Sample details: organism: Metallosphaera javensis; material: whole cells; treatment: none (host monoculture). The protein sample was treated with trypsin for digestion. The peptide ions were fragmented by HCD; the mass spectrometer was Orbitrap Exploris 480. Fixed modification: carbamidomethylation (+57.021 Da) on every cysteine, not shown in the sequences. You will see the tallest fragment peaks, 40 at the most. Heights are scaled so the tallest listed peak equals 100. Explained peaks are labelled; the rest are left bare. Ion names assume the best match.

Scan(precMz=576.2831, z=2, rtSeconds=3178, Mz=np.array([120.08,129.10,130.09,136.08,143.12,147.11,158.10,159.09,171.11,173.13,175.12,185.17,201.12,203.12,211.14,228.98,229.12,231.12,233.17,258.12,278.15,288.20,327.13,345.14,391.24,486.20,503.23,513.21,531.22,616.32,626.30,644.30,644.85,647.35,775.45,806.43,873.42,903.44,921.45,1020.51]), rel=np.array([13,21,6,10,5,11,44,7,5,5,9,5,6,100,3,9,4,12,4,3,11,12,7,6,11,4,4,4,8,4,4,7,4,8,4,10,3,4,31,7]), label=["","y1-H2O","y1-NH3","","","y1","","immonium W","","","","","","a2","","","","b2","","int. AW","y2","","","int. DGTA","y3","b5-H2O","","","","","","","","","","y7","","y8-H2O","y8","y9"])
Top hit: MVDGTAWLMK [99%]
Modified residues: none | Theoretical neutral mass: 1150.5515 Da | Mass error: +0.1 ppm | Share of listed intensity explained: 56% | Bond coverage: 6 of 9 | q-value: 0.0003 | Neutral mass: 1150.552 Da